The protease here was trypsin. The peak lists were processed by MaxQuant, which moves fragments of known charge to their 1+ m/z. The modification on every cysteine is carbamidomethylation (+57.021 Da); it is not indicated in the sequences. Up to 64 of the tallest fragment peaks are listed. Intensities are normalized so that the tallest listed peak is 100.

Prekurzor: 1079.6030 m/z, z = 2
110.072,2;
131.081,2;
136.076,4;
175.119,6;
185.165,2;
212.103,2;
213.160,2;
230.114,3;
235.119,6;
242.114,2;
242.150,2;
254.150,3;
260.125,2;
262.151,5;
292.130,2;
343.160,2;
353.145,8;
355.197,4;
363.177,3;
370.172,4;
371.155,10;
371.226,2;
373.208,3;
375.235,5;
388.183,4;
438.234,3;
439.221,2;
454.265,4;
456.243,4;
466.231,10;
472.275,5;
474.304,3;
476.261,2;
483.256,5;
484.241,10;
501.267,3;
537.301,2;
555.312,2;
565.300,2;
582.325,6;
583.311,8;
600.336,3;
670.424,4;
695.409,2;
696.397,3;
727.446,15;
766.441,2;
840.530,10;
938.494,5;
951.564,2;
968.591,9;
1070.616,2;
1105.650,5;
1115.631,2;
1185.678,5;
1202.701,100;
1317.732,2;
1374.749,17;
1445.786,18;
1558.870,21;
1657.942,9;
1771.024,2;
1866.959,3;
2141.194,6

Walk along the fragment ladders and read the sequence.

The precursor has m/z 1079.6030 and charge 2+, which gives a neutral mass of 2157.191 Da.

Reading from the C-terminal end, the y series starts at water plus a proton (19.018):
y1 175.119: +156.101 = R
y2 262.151: +87.032 = S
y3 375.235: +113.084 = L/I
y4 474.304: +99.069 = V
y6 670.424: +196.120 = maybe P + V; order not shown
y7 727.446: +57.022 = G
y8 840.530: +113.084 = L/I
y9 968.591: +128.061 = Q
y10 1105.650: +137.059 = H
y11 1202.701: +97.051 = P
y12 1317.732: +115.031 = D
y13 1374.749: +57.017 = G
y14 1445.786: +71.037 = A
y15 1558.870: +113.084 = L/I
y16 1657.942: +99.072 = V
y17 1771.024: +113.082 = L/I
Remaining mass between the last y ion and MH+: 387.17 = unidentified residues

Stepping through the b ions from the N-terminus, beginning from a proton (1.007):
b2 230.114: +229.107 = maybe Q + T; order not shown
b4 388.183: +158.069 = maybe A + S, or G + T; order not shown
b5 501.267: +113.084 = L/I
b6 600.336: +99.069 = V

What the steps support is (229.107 Da)(158.069 Da)LVLAGDPHQLG(196.120 Da)VLSR; they leave the rest open. L stands for leucine or isoleucine, which have the same mass.

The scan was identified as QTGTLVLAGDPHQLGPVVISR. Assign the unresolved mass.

229.107 = QT (calculated 229.106)
158.069 = GT (calculated 158.069)
196.120 = PV (calculated 196.121)
The peptide's calculated mass is 2157.191 Da.

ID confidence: confident
Annotated peaks: 110.072 (imm(H)), 175.119 (y1), 185.165 (internal LV-CO), 212.103 (b2-H2O), 213.160 (internal LV), 230.114 (b2), 235.119 (internal PH), 242.114 (internal TGT-H2O), 242.150 (internal QL), 254.150 (internal GPV), 260.125 (internal TGT), 262.151 (y2), 363.177 (internal PHQ), 370.172 (b4-H2O), 371.155 (b4-NH3), 373.208 (internal TGTL), 375.235 (y3), 388.183 (b4), 474.304 (y4), 476.261 (internal PHQL), 483.256 (b5-H2O), 484.241 (b5-NH3), 501.267 (b5), 582.325 (b6-H2O), 583.311 (b6-NH3), 600.336 (b6), 670.424 (y6), 695.409 (b7-H2O), 696.397 (b7-NH3), 727.446 (y7), 766.441 (b8-H2O), 840.530 (y8), 938.494 (b10-H2O), 951.564 (y9-NH3), 968.591 (y9), 1105.650 (y10), 1185.678 (y11-NH3), 1202.701 (y11), 1317.732 (y12), 1374.749 (y13), 1445.786 (y14), 1558.870 (y15), 1657.942 (y16), 1771.024 (y17)